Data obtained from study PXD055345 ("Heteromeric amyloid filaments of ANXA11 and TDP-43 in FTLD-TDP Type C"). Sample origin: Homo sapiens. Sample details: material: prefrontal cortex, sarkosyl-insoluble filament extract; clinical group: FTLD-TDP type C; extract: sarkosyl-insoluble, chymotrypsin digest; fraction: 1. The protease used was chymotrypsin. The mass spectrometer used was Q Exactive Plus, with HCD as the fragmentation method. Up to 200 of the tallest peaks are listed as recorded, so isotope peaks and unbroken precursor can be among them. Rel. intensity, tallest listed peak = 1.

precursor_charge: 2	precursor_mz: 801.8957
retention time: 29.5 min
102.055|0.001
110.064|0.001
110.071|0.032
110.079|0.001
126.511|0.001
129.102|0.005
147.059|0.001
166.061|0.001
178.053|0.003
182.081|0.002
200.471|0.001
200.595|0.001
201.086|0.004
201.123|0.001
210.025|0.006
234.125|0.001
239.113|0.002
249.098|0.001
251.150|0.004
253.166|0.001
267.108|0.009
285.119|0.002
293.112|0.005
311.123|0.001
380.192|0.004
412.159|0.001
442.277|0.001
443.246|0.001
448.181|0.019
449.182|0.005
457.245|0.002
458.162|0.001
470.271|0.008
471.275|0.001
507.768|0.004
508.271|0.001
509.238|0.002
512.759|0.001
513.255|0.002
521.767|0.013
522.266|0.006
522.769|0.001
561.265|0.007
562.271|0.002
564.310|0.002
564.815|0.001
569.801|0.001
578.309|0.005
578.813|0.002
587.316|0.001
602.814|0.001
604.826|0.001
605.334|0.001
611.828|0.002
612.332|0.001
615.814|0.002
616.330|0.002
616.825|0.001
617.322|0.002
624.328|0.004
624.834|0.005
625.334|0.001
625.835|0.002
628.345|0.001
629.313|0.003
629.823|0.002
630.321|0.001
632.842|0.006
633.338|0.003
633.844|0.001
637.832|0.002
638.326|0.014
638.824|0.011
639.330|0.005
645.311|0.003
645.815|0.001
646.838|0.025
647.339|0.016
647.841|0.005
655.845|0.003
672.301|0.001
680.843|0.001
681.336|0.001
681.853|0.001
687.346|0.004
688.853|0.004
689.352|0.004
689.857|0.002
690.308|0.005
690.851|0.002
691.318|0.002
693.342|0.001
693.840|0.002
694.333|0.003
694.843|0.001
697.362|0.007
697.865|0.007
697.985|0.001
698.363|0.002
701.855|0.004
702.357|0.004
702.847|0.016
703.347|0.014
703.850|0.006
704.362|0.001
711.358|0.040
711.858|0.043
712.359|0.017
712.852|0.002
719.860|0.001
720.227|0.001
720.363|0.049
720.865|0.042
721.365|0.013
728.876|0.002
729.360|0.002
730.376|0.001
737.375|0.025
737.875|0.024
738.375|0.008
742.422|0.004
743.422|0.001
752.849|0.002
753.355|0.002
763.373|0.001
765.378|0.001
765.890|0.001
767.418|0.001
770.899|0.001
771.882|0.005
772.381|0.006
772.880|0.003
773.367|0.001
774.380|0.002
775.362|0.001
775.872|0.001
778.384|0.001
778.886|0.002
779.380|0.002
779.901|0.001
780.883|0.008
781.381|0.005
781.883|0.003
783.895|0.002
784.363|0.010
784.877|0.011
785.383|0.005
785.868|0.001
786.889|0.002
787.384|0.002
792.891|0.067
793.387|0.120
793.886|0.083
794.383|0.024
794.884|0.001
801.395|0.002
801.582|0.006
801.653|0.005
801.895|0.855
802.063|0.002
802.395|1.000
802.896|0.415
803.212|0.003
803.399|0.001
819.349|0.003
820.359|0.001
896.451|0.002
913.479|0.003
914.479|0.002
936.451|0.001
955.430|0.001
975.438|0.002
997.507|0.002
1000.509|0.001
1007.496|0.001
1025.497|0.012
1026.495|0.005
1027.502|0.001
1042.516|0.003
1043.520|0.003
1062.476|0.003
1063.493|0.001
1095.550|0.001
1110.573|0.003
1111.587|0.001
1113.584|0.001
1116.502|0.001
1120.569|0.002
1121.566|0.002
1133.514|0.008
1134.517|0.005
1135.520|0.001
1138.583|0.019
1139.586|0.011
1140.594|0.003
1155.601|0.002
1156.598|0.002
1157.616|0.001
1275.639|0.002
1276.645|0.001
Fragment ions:
- 182.081: y1
- 311.123: y2
- 448.181: y3
- 561.265: y4
- 690.308: y5
- 819.349: y6
- 975.438: y7
- 1062.476: y8
- 1133.514: y9
- 645.311: y10²⁺
- 701.855: y11²⁺
- 737.375: y12²⁺
- 201.086: b2
- 470.271: b4
- 628.345: b6
- 913.479: b8
- 457.245: b8²⁺
- 1042.516: b9
- 521.767: b9²⁺
- 1155.601: b10
- 578.309: b10²⁺
- 646.838: b11²⁺
- 711.358: b12²⁺
- 293.112: y2-H2O
- 672.301: y5-H2O
- 1116.502: y9-NH3
- 693.342: y11-NH3²⁺
- 767.418: b7-NH3
- 896.451: b8-NH3
- 1025.497: b9-NH3
- 512.759: b9-H2O²⁺
- 513.255: b9-NH3²⁺
- 1138.583: b10-NH3
- 569.801: b10-NH3²⁺
- 1275.639: b11-NH3
- 637.832: b11-H2O²⁺
- 638.326: b11-NH3²⁺
- 702.357: b12-H2O²⁺
- 702.847: b12-NH3²⁺
- 102.055: a1
- 442.277: a4
- 792.891: p-H2O²⁺
- 793.387: p-NH3²⁺
- 801.895: p²⁺
- 239.113: internal-HE-CO
- 249.098: internal-HE-H2O
- 251.150: internal-IH
- 267.108: internal-HE
- 380.192: internal-EIH
- 471.275: internal-RASR
- 509.238: internal-EEIH
- 110.071: immonium H
- 449.182: y3 M+1
- 522.266: b9²⁺ M+1
- 522.769: b9²⁺ M+2
- 562.271: y4 M+1
- 578.813: b10²⁺ M+1
- 638.824: b11-NH3²⁺ M+1
- 639.330: b11-NH3²⁺ M+2
- 645.815: y10²⁺ M+1
- 647.339: b11²⁺ M+1
- 647.841: b11²⁺ M+2
- 703.347: b12-NH3²⁺ M+1
- 703.850: b12-NH3²⁺ M+2
- 711.858: b12²⁺ M+1
- 712.359: b12²⁺ M+2
- 737.875: y12²⁺ M+1
- 738.375: y12²⁺ M+2
- 793.886: p-NH3²⁺ M+1
- 794.383: p-NH3²⁺ M+2
- 794.884: p-NH3²⁺ M+3
- 802.395: p²⁺ M+1
- 802.896: p²⁺ M+2
- 803.399: p²⁺ M+3
- 820.359: y6 M+1
- 914.479: b8 M+1
- 1026.495: b9-NH3 M+1
- 1027.502: b9-NH3 M+2
- 1043.520: b9 M+1
- 1134.517: y9 M+1
- 1135.520: y9 M+2
- 1139.586: b10-NH3 M+1
- 1140.594: b10-NH3 M+2
- 1156.598: b10 M+1
- 1276.645: b11-NH3 M+1
Matches:
- EAIRASREEIHEY - confident
PTMs: none
Formula: C68H107N21O24
Monoisotopic mass: 1601.7798 Da
Mass error: -1.8 ppm
Bonds covered: 12 of 12
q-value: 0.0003
Taxon: Homo sapiens
Termini: one end was not made by the enzyme